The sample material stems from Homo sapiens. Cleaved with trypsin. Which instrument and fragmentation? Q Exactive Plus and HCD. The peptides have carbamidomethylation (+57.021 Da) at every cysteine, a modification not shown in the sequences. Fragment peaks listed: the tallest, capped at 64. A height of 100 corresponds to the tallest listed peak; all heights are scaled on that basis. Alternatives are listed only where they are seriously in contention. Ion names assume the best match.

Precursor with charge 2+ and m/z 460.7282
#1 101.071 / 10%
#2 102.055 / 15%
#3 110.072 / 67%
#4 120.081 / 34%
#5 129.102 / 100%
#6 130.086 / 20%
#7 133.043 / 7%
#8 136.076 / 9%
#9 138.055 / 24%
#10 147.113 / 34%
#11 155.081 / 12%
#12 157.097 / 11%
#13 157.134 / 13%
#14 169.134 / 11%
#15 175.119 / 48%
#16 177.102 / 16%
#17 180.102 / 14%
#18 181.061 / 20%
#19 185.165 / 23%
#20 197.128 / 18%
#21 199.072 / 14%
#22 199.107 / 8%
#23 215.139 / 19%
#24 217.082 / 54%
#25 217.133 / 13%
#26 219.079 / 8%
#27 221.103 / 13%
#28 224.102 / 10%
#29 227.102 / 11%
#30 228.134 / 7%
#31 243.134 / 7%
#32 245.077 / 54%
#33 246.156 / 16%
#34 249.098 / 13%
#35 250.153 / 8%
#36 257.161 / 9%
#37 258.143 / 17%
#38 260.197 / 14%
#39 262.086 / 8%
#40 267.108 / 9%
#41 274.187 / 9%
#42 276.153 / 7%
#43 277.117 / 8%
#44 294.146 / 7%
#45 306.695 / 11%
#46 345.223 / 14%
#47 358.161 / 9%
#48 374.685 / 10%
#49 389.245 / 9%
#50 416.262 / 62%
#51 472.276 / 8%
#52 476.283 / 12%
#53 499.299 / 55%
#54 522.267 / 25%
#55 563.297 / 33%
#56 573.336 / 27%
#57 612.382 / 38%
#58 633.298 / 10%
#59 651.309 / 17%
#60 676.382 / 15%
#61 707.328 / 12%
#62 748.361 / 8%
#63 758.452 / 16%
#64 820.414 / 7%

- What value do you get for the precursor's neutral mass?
  Taking the proton mass 1.00728 off the m/z and then multiplying by 2 gives 919.442 Da.

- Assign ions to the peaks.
  y1 +R 175.119
y2 +V 274.187
y3 +A 345.223
y4 +A 416.262
y5 +M[+15.9949] 563.297
y6 +L 676.382
b2 +DE 245.077
b3 +L 358.161
y2-NH3 257.161
y5-CH4SO 499.299
y6-CH4SO 612.382
a2 217.082
E immonium 102.055

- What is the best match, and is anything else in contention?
  1. DELM[+15.9949]AAVR, probability 0.99

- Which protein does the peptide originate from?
  26S proteasome non-ATPase regulatory subunit 6 (PSMD6, Q15008), residues 39 to 46.

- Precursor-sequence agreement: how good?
  Theoretical m/z = 460.7289, thus error = -1.6 ppm.

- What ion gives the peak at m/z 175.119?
  Identity of m/z 175.119: y1 - the last residue (R), charge 1+.